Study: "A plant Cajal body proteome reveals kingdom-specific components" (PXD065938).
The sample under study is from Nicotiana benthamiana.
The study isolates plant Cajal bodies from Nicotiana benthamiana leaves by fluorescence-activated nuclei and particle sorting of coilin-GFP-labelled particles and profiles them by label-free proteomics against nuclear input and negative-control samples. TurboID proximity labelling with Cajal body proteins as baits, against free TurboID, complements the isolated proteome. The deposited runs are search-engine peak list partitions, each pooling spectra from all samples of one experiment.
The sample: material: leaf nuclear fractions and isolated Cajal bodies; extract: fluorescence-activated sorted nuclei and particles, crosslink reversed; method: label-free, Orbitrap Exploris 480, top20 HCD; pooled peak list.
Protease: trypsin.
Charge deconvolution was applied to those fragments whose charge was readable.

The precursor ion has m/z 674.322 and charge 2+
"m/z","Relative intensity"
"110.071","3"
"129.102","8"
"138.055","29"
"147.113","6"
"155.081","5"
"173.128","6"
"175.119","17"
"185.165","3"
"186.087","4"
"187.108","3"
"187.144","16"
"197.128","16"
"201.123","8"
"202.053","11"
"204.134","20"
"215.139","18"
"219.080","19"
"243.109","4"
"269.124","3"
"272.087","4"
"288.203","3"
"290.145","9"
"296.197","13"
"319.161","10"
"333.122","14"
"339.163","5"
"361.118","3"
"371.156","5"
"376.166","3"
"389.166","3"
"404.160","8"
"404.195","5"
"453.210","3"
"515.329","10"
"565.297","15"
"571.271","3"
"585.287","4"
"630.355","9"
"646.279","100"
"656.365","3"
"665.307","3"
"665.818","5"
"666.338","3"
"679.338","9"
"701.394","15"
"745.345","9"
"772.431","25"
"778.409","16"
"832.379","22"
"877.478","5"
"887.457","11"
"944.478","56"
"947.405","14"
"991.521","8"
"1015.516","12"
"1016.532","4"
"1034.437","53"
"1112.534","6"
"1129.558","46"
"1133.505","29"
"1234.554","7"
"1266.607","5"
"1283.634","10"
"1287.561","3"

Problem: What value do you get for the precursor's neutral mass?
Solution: From (m/z − 1.00728) × 2 we get 1346.629 Da.

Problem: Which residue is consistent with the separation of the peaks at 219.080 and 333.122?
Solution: Subtraction gives 114.042, which matches the residue mass of asparagine (N) (114.043).

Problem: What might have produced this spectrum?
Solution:
  AM(+15.99)NAGDAADQVLR - 0.99

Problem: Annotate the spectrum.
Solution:
* 155.081 = b2-CH4SO
* 175.119 = y1
* 219.080 = b2
* 243.109 = NAG internal
* 269.124 = b3-CH4SO
* 288.203 = y2
* 333.122 = b3
* 376.166 = a4
* 404.160 = b4
* 515.329 = y4
* 630.355 = y5
* 665.307 = precursor-H2O^2+
* 701.394 = y6
* 772.431 = y7
* 887.457 = y8
* 944.478 = y9
* 1015.516 = y10
* 1112.534 = y11-NH3
* 1129.558 = y11